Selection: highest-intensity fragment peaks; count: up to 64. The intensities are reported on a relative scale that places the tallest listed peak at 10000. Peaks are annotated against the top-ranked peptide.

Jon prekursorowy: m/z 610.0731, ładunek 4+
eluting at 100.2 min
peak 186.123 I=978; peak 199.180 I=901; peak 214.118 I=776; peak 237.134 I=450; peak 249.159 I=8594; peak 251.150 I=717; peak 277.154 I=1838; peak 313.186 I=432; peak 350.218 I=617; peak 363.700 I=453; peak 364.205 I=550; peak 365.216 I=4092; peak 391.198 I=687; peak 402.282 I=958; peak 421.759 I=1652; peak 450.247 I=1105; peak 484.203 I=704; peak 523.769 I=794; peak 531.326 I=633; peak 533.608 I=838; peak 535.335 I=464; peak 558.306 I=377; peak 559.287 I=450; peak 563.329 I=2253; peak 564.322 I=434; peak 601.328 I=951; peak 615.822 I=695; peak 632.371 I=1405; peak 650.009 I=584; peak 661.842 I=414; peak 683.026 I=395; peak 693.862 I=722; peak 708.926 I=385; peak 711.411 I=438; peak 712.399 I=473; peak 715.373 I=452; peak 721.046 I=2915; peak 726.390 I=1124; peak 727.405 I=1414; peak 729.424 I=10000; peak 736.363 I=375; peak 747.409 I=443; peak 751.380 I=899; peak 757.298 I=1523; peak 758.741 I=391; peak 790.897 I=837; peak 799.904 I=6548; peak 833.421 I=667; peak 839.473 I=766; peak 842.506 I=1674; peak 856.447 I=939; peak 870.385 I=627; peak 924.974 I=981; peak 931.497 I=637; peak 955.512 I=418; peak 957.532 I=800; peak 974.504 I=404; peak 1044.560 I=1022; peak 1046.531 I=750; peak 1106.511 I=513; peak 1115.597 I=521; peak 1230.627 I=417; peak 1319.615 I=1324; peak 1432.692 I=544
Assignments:
y3: 402.282
y4: 531.326
y5: 632.371
y6: 729.424
y6^2: 365.216
y7: 842.506
y7^2: 421.759
y8: 957.532
y9: 1044.560
y10: 1115.597
y10^2: 558.306
y11: 1230.627
y11^2: 615.822
y13^2: 693.862
y14^2: 751.380
y15^2: 799.904
y15^3: 533.608
y16^2: 856.447
y17^2: 924.974
y18^2: 974.504
y18^3: 650.009
y19^3: 683.026
y20^3: 721.046
y21^3: 758.741
b2: 277.154
b3: 391.198
b6: 726.390
b6^2: 363.700
b7: 839.473
b12^2: 661.842
y6-H2O: 711.411
y6-NH3: 712.399
y15-H2O^2: 790.897
a2: 249.159
NV-CO internal: 186.123
NV internal: 214.118
VH internal: 237.134
HL internal: 251.150
NVV internal: 313.186
VHL internal: 350.218
NVVH internal: 450.247
PN(deam)GVD internal: 484.203
Sequence: YINVVHLPN(deam)GVDASDLPTEVRK
Confidence: 99%
Alternatives: none
PTMs: deamidation on N9 | Precursor error: -0.7 ppm | Intensity explained: 78% | Bonds covered: 18 of 21 | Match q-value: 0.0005 | Protein match: Choline-binding protein (ABID13_002363, A0ABV2FXH9) | Position in protein: 136-157 | Species: Enterocloster citroniae | Neutral mass: 2436.263 Da

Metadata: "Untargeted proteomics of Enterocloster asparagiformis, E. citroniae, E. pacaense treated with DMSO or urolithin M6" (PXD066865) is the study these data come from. Sample conditions: material: cell lysate; treatment: vehicle (DMSO); time: 4 h. Digestion: trypsin. Mass spectrometer used: Orbitrap Fusion.